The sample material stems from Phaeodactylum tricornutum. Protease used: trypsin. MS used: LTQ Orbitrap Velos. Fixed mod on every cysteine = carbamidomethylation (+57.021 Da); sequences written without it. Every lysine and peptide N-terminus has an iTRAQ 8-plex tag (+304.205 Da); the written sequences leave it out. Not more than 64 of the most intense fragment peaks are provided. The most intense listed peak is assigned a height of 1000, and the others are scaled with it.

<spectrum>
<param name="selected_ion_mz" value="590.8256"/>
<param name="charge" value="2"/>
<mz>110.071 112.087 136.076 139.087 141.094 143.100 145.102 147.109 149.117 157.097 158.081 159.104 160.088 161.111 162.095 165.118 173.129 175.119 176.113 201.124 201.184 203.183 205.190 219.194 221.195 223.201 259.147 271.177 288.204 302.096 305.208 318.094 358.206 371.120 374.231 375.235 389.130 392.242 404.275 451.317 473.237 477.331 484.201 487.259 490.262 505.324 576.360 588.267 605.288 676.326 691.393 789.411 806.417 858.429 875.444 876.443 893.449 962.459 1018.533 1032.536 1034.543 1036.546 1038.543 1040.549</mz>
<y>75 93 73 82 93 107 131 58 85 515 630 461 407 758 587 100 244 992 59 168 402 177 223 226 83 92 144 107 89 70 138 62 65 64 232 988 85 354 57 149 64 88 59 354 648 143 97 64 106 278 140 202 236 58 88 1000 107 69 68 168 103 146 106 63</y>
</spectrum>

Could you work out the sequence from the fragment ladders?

For the precursor at m/z 590.8256 in charge state 2+, the neutral mass is 1179.637 Da.

Take water plus a proton (19.018) as the start and read the y series from the C-terminus:
y1 175.119: +156.101 = R
y2 288.204: +113.085 = L/I
y3 375.235: +87.031 = S
y4 490.262: +115.027 = D
y5 605.288: +115.026 = D
y6 676.326: +71.038 = A
y7 789.411: +113.085 = L/I
How far from the last y ion to MH+? 391.23 = S with the terminal +304.21

In the b series, reading runs from the N-terminus and begins at a proton (1.007):
b1 392.242: +391.235 = S with the terminal +304.21
b2 505.324: +113.082 = L/I
b3 576.360: +71.036 = A
b4 691.393: +115.033 = D
b5 806.417: +115.024 = D
b6 893.449: +87.032 = S
Remainder from the last b ion to MH+ minus water: 269.18 = tentatively L/I + R, order unknown

SIADDSIR is the matched peptide, and its calculated mass is 1179.640 Da. Caveat: nothing in these steps tells L from I.

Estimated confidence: 99%
Peak assignments: 175.119 (y1+); 288.204 (y2+); 375.235 (y3+); 490.262 (y4+); 605.288 (y5+); 676.326 (y6+); 789.411 (y7+); 392.242 (b1+); 505.324 (b2+); 576.360 (b3+); 691.393 (b4+); 806.417 (b5+); 893.449 (b6+); 271.177 (y2-NH3+); 358.206 (y3-NH3+); 473.237 (y4-NH3+); 588.267 (y5-NH3+); 875.444 (b6-H2O+); 477.331 (a2+); 302.096 (internal-ADD); 318.094 (internal-DDS); 389.130 (internal-ADDS); 112.087 (Imm-R-NH3)